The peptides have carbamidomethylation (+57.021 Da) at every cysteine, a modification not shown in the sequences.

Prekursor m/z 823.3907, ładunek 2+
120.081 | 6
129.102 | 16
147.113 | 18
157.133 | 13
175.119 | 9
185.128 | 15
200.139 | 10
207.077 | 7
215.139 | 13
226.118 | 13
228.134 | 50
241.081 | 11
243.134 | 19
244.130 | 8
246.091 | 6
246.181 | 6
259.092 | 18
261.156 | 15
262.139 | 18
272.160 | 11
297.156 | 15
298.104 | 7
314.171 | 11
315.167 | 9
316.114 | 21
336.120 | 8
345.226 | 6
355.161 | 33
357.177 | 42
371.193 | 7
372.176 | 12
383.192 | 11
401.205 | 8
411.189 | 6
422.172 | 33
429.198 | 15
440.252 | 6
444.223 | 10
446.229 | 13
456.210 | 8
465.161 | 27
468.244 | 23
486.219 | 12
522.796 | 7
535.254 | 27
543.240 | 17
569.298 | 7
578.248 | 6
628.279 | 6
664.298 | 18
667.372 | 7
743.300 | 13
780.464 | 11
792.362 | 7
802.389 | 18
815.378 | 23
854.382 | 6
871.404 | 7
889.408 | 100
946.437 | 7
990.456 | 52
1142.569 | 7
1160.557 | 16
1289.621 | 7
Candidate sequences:
#1 [Carbamyl]-ALEEGLTPQEICDK, 99%
Mods: carbamylation on the N-terminus; Mass error: +0.2 ppm; Share of listed intensity explained: 70%; Cleavages seen: 12 of 13; From protein: Methionine--tRNA ligase, cytoplasmic (MARS1, P56192)
Assigned peaks:
m/z 129.102: y1-H2O
m/z 147.113: y1
m/z 200.139: a2
m/z 215.139: LT internal
m/z 226.118: PQ internal
m/z 228.134: b2
m/z 241.081: EE-H2O internal
m/z 243.134: LE internal
m/z 244.130: y2-H2O
m/z 259.092: EE internal
m/z 262.139: y2
m/z 272.160: GLT internal
m/z 298.104: EEG-H2O internal
m/z 316.114: EEG internal
m/z 355.161: PQE internal
m/z 357.177: b3
m/z 371.193: QEI internal
m/z 372.176: LEE internal
m/z 401.205: EGLT internal
m/z 422.172: y3
m/z 429.198: LEEG internal
m/z 440.252: LTPQ internal
m/z 456.210: TPQE internal
m/z 468.244: PQEI internal
m/z 486.219: b4
m/z 535.254: y4
m/z 543.240: b5
m/z 628.279: PQEIC internal
m/z 664.298: y5
m/z 743.300: PQEICD internal
m/z 792.362: y6
m/z 871.404: y7-H2O
m/z 889.408: y7
m/z 990.456: y8
m/z 1160.557: y10

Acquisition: Source organism: Homo sapiens. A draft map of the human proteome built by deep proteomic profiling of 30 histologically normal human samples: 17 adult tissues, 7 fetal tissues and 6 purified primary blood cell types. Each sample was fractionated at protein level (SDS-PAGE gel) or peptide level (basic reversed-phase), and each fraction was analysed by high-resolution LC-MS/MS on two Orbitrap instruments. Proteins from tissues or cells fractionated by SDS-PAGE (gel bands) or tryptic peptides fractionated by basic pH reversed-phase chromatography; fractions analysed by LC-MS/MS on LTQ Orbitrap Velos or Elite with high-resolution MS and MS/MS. The proteins had been digested by trypsin. Method used for fragmentation: HCD.